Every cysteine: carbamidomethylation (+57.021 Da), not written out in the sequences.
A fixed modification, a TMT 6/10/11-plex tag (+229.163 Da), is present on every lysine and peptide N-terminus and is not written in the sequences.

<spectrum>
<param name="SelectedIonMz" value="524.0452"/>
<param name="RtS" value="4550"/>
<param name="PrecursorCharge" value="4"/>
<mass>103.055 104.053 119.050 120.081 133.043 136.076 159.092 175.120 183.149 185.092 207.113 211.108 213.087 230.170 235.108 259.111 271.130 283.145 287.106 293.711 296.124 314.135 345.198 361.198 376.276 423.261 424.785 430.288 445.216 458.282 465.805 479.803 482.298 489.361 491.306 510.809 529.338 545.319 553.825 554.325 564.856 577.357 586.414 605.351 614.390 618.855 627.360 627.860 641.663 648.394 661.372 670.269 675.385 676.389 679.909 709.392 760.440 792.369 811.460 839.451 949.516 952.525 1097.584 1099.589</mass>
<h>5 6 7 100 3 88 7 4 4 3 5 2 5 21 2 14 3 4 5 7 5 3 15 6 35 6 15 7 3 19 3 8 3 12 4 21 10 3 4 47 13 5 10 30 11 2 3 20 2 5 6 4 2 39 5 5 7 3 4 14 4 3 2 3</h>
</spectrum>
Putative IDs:
1. DIFAYFSGDKDK (prob. 0.99)
Modified residues: only the fixed ones | Elemental formula: C89[13C]12H152N17[15N]3O27 | Monoisotopic mass: 2092.1449 Da | Mass error: +3.2 ppm | Intensity explained: 70% | Neutral mass: 2092.152 Da | Residues whose order the peaks leave open: none
Peak identities: 120.08 [imm(F)]; 136.08 [imm(Y)]; 207.11 [internal AY-CO]; 230.17 [intact tag]; 235.11 [internal AY]; 345.20 [b1]; 376.28 [y1]; 424.79 [y3++]; 430.29 [a2]; 458.28 [b2]; 482.30 [y4++]; 491.31 [y2]; 510.81 [y5++]; 545.32 [y6-H2O++]; 554.33 [y6++]; 577.36 [a3]; 605.35 [b3]; 618.86 [y7-H2O++]; 627.86 [y7++]; 648.39 [a4]; 676.39 [b4]; 709.39 [y8++]; 811.46 [a5]; 839.45 [b5]

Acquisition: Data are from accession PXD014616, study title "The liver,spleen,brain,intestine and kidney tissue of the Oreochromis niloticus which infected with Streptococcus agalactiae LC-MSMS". The sample was prepared from Oreochromis niloticus niloticus. The sample: fraction: 5. Digestion enzyme: trypsin. The spectra come from Q Exactive, and fragmentation was by HCD.